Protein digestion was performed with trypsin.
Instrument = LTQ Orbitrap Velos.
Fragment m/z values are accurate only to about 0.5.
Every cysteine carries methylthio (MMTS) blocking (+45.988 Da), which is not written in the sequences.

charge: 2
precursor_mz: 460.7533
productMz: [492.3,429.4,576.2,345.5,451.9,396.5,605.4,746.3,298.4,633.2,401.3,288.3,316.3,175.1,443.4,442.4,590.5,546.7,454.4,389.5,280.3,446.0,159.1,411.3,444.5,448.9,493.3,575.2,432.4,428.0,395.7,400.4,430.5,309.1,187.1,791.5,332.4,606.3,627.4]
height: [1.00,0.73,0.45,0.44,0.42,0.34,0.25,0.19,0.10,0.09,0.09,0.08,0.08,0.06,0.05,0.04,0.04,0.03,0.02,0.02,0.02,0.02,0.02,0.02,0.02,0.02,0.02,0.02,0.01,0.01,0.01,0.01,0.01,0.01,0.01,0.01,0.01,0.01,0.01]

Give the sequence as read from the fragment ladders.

Converting the precursor at m/z 460.7533 (2+) to neutral mass gives 919.492 Da.

y fragments, read from the C-terminus, starting with one water and one proton (19.018):
y1 175.1: +156.1 = R
y2 288.3: +113.2 = L/I
y3 345.5: +57.2 = G
y4 492.3: +146.8 = F
y5 605.4: +113.1 = L/I
Taking the last y ion from MH+ leaves 315.1 = a gap consistent with E + W

b ions in order from the N-terminus, measured from a proton (1.007):
b2 316.3: +315.3 = a gap consistent with E + W
b3 429.4: +113.1 = L/I
b4 576.2: +146.8 = F
b5 633.2: +57.0 = G
b6 746.3: +113.1 = L/I
From the last b ion to the whole peptide (MH+, less water): 156.2 = R

From these steps alone: {315.3}LFGLR. I and L are not distinguished.

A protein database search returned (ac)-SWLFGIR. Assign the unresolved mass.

315.3 Da is (ac)-SW, whose residues add up to 315.122.
Whole peptide: calculated 919.492 Da, measured 919.492.

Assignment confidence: secure
Fragment assignments: 492.3 -> y4 | 429.4 -> b3 | 576.2 -> b4 | 345.5 -> y3 | 451.9 -> prec-H2O^2 | 396.5 -> y6^2 | 605.4 -> y5 | 746.3 -> b6 | 298.4 -> b2-H2O | 633.2 -> b5 | 401.3 -> a3 | 288.3 -> y2 | 316.3 -> b2 | 175.1 -> y1 | 493.3 -> y4 13C | 430.5 -> b3 13C | 606.3 -> y5 13C